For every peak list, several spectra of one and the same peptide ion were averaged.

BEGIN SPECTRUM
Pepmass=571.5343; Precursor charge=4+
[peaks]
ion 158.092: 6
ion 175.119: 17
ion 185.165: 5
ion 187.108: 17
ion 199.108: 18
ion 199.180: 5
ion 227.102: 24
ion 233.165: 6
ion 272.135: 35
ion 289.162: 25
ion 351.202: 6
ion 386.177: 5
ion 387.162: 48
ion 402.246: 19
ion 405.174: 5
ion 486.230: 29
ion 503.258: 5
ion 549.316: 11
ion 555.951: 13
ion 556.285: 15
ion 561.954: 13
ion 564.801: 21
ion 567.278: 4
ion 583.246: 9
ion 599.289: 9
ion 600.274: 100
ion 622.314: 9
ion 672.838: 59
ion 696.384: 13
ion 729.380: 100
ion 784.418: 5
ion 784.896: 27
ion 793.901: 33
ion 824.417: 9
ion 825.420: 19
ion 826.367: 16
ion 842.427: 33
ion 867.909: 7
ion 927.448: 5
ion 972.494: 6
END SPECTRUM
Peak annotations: 175.119 [y1]; 289.162 [y3]; 402.246 [y4]; 549.316 [y5]; 696.384 [y6]; 825.420 [y7]; 972.494 [y8]; 564.801 [y9++]; 622.314 [y10++]; 672.838 [y11++]; 729.380 [y12++]; 793.901 [y13++]; 842.427 [y14++]; 561.954 [y14+++]; 272.135 [b2]; 387.162 [b3]; 486.230 [b4]; 600.274 [b5]; 826.367 [b7]; 867.909 [b14++]; 158.092 [y1-NH3]; 556.285 [y9-NH3++]; 784.896 [y13-H2O++]; 583.246 [b5-NH3]; 405.174 [b7-NH3++]; 567.278 [precursor-NH3++++]; 199.108 [internal PE-CO]; 227.102 [internal PE]
Suggested sequence: RN(+0.98)DVNPEITDRFEFFIGGR (confident, 98%)
Mods: deamidation on N2
Calculated monoisotopic mass: 2282.1080 Da
Explained intensity: 89%
Bond coverage: 16 of 18
Residues the ladder does not order: R1-N2

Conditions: The sample under study is from Escherichia coli. Dissociation method: HCD.